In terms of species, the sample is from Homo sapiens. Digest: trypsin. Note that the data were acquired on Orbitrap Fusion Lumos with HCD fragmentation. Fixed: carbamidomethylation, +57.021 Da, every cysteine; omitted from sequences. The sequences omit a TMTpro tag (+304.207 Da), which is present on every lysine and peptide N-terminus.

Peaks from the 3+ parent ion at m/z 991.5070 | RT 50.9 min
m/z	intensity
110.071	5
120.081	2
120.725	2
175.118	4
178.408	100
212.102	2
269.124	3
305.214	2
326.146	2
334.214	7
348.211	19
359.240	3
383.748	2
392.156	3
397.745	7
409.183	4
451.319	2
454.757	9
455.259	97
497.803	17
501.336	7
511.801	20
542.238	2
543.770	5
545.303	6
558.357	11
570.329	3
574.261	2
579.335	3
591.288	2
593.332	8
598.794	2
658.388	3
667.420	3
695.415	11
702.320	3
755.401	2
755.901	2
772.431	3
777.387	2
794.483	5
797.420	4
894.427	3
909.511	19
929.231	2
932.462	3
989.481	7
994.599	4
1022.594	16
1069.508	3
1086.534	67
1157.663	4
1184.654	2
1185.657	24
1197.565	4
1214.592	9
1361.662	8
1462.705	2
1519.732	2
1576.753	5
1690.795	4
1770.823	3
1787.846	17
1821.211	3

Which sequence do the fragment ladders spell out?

The uncharged mass of the precursor at m/z 991.5070 (3+) is 2971.499 Da.

Series: y; read from: C-terminus; start: water plus a proton (19.018):
y1 175.118: +156.100 = R
y3 359.240: +184.122 = a mass that would fit A + L/I
y? 545.303: +186.063 = a mass that would fit W, or A + D, or E + G
y? 658.388: +113.085 = L/I
y? 772.431: +114.043 = N
y? 932.462: +160.031 = C(+57.02)
y? 989.481: +57.019 = G
y? 1086.534: +97.053 = P
y? 1214.592: +128.058 = Q
y? 1361.662: +147.070 = F
y? 1462.705: +101.043 = T
y? 1519.732: +57.027 = G
y? 1576.753: +57.021 = G
y? 1690.795: +114.042 = N
y? 1787.846: +97.051 = P
The whole peptide (MH+) lies 1184.66 above the last y ion, matching a stretch that the mass alone does not identify

b ions: N-terminus first, starting mass one proton (1.007):
b2 501.336: +500.329 = a mass that would fit P + V, after taking off the terminal +304.21
b3 558.357: +57.021 = G
b4 695.415: +137.058 = H
b5 794.483: +99.068 = V
b6 909.511: +115.028 = D
b7 1022.594: +113.083 = L/I
b8 1185.657: +163.063 = Y

That gives [500.329]GHVDLYPNGGTFQPGCNL[186.063][184.122]R; these steps do not settle the rest. Mass does not tell L from I, so L stands for either.

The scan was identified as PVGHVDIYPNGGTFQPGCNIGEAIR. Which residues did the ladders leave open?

The gap of 500.329 is [TMTpro]-PV, calculated 500.328.
The gap of 186.063 is GE, calculated 186.064.
The gap of 184.122 is AI, calculated 184.121.
The peptide's calculated mass is 2971.494 Da.

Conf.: 99%
Peak annotations:
- y1, 175.118
- y3, 359.240
- y5, 545.303
- y6, 658.388
- y7, 772.431
- y8, 932.462
- y9, 989.481
- y10, 1086.534
- y10(2+), 543.770
- y11, 1214.592
- y12, 1361.662
- y13, 1462.705
- y14, 1519.732
- y15, 1576.753
- y16, 1690.795
- y17, 1787.846
- y17(2+), 894.427
- b2, 501.336
- b3, 558.357
- b4, 695.415
- b4(2+), 348.211
- b5, 794.483
- b5(2+), 397.745
- b6, 909.511
- b6(2+), 455.259
- b7, 1022.594
- b7(2+), 511.801
- b8, 1185.657
- b8(2+), 593.332
- b12(2+), 755.901
- y7-NH3, 755.401
- y10-NH3, 1069.508
- y11-NH3, 1197.565
- y11-H2O(2+), 598.794
- y17-NH3, 1770.823
- b13-H2O(2+), 797.420
- a4, 667.420
- a7, 994.599
- a8, 1157.663
- internal PN, 212.102
- internal PNG, 269.124
- internal PNGG, 326.146
- internal GHVD, 409.183
- internal PGCNI, 542.238
- internal PNGGTF, 574.261
- imm. H, 110.071
- imm. F, 120.081
- tag ion, 305.214